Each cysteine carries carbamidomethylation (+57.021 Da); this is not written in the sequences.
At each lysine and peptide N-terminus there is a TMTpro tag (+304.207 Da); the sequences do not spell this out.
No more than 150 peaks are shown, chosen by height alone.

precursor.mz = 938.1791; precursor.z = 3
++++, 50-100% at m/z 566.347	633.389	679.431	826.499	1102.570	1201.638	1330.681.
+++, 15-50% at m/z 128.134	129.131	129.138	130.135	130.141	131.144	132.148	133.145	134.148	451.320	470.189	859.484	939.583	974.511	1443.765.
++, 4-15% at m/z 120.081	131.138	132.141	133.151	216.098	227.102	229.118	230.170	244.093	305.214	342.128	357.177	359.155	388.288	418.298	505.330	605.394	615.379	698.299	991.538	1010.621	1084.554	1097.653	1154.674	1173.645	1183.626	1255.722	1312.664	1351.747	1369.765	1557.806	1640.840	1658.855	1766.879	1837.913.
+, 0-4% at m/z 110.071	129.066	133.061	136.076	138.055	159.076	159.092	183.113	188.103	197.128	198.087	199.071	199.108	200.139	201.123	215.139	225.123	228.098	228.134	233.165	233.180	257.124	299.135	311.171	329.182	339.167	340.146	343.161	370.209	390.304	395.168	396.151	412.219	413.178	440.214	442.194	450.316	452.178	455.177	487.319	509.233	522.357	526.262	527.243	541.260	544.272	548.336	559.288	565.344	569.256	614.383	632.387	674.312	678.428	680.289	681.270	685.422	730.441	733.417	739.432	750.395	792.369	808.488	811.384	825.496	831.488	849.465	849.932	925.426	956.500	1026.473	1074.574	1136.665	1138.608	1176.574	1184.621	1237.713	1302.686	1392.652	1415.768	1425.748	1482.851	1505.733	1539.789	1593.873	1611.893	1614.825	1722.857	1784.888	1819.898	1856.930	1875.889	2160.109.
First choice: LSQPEDQVEINTGSALFIDK
Confidence in the match: firm
Lower-ranked matches: none
PTMs: only the fixed ones; Cleavages seen: 18 of 19; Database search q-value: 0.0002; From protein: Serine protease inhibitor A3L (Serpina3l, P05544); Location: 122-141; Observed mass: 2811.515 Da; Order not fixed by the main ion series: A15-L16
Assignments:
120.081 → immonium F
128.134 → reporter ion
129.131 → reporter ion
129.138 → reporter ion
130.135 → reporter ion
130.141 → reporter ion
131.138 → reporter ion
131.144 → reporter ion
132.141 → reporter ion
132.148 → reporter ion
133.145 → reporter ion
133.151 → reporter ion
134.148 → reporter ion
159.076 → TG internal
188.103 → SQ-CO internal
198.087 → SQ-H2O internal
199.108 → PE-CO internal
200.139 → QV-CO internal
201.123 → VE-CO internal
216.098 → SQ internal
227.102 → PE internal
228.134 → QV internal
229.118 → VE internal
244.093 → DQ internal
305.214 → tag ion
311.171 → INT-H2O internal
329.182 → INT internal
339.167 → QVE-H2O internal
342.128 → PED internal
343.161 → DQV internal
357.177 → QVE internal
390.304 → a1
418.298 → b1
442.194 → SQPE internal
451.320 → y1
470.189 → QPED internal
487.319 → b2-H2O
505.330 → b2
548.336 → y2-H2O
566.347 → y2
569.256 → PEDQV internal
605.394 → a3
615.379 → b3-H2O
633.389 → b3
679.431 → y3
698.299 → PEDQVE internal
730.441 → b4
733.417 → y11-NH3(2+)
808.488 → y4-H2O
826.499 → y4
831.488 → a5
859.484 → b5
956.500 → b6-H2O
974.511 → b6
1010.621 → y6
1074.574 → a7
1084.554 → b7-H2O
1097.653 → y7
1102.570 → b7
1136.665 → y8-H2O
1154.674 → y8
1173.645 → a8
1183.626 → b8-H2O
1184.621 → b8-H2O+i
1201.638 → b8
1237.713 → y9-H2O
1255.722 → y9
1302.686 → a9
1312.664 → b9-H2O
1330.681 → b9
1351.747 → y10-H2O
1369.765 → y10
1415.768 → a10
1425.748 → b10-H2O
1443.765 → b10
1482.851 → y11
1539.789 → b11-H2O
1557.806 → b11
1593.873 → y12-H2O
1611.893 → y12
1640.840 → b12-H2O
1658.855 → b12
1784.888 → b14-H2O
1856.930 → b15-NH3

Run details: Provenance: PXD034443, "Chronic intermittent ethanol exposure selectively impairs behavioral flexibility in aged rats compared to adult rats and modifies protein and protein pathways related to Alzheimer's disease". The biological source of the sample is Rattus norvegicus. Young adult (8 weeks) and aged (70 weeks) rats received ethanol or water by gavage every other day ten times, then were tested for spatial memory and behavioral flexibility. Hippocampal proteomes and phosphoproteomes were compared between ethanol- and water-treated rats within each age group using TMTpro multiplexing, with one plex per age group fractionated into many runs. Conditions of this sample: material: hippocampus; time: aged (70 weeks old at start); tmt mix: ethanol gavage and water gavage rats; fraction: 23. The protease here was trypsin. The spectra were recorded on Q Exactive HF.